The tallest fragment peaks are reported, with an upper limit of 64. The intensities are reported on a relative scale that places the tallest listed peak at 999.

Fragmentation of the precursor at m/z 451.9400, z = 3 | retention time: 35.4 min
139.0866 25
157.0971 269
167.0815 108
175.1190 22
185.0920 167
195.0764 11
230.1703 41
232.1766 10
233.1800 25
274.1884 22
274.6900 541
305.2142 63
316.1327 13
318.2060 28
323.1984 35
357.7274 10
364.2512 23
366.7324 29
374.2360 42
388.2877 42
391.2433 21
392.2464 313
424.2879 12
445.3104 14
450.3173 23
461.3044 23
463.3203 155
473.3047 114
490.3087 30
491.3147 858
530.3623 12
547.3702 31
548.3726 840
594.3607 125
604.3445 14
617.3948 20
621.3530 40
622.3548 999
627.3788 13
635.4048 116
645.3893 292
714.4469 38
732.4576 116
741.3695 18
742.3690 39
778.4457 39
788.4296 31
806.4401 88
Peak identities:
548.37	y2
274.69	y2^2+
635.40	y3
318.21	y3^2+
732.46	y4
366.73	y4^2+
392.25	b1
491.31	b2
622.35	b3
806.44	b5
530.36	y2-H2O
617.39	y3-H2O
714.45	y4-H2O
357.73	y4-H2O^2+
473.30	b2-H2O
604.34	b3-H2O
788.43	b5-H2O
364.25	a1
463.32	a2
594.36	a3
778.45	a5
157.10	PS-CO internal
167.08	PS-H2O internal
185.09	PS internal
316.13	MPS internal
305.21	whole tag
Best match: (tmtpro)-SVMPSPK(tmtpro)
Estimated confidence: 98%
Chemical formula: C48[13C]14H106N10[15N]4O16S; Monoisotopic mass: 1352.7983 Da; Error: -0.1 ppm; Bonds covered: 5 of 6; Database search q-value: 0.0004; Measured neutral mass: 1352.798 Da; Order taken from the database: P6-K7

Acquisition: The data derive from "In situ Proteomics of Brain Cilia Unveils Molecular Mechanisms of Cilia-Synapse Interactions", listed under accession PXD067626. Sample species: Mus musculus. Sample details: extract: streptavidin-enriched biotinylated proteins; fraction: fraction 9. Cleaved with trypsin. Fragmentation was carried out by HCD.